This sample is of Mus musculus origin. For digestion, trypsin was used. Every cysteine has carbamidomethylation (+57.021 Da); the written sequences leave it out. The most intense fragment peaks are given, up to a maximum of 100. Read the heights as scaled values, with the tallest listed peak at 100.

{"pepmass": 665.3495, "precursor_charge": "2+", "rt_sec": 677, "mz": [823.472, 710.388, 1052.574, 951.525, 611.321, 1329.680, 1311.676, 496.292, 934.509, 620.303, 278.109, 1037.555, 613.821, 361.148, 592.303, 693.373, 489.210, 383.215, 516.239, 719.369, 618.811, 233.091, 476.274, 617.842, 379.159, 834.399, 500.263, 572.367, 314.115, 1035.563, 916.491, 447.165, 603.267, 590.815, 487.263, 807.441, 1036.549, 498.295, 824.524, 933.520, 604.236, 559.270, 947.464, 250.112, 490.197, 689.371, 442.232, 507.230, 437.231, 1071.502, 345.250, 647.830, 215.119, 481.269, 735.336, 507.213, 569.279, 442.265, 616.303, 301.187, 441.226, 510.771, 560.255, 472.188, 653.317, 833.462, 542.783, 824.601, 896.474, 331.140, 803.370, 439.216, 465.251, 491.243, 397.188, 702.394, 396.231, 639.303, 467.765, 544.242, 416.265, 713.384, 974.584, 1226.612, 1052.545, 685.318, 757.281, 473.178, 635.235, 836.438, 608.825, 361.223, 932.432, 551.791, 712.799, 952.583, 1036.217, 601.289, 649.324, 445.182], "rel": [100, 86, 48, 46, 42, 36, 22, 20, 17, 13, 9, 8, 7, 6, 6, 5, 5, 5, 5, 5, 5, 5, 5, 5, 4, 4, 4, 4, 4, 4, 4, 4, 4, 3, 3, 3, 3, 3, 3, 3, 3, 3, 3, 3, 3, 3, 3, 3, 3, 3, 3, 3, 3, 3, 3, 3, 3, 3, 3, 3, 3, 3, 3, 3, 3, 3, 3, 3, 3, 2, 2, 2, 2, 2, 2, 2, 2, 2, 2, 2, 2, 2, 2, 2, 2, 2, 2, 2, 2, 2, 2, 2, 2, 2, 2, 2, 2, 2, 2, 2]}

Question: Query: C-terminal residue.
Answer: Residue: arginine (R).

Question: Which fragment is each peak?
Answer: 383.22 y3, 496.29 y4, 611.32 y5, 710.39 y6, 823.47 y7, 951.53 y8, 476.27 y8^2+, 1052.57 y9, 278.11 b2, 379.16 b3, 507.21 b4, 620.30 b5, 719.37 b6, 834.40 b7, 947.46 b8, 542.78 b9^2+, 693.37 y6-17, 933.52 y8-18, 934.51 y8-17, 467.77 y8-17^2+, 1035.56 y9-17, 361.15 b3-18, 489.21 b4-18, 490.20 b4-17, 603.27 b5-17, 569.28 b10-18^2+, 250.11 a2, 592.30 a5, 1329.68 precursor, 442.27 int. TQLV

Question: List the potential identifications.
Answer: NYTQLVDLHAR
Conf.: near certain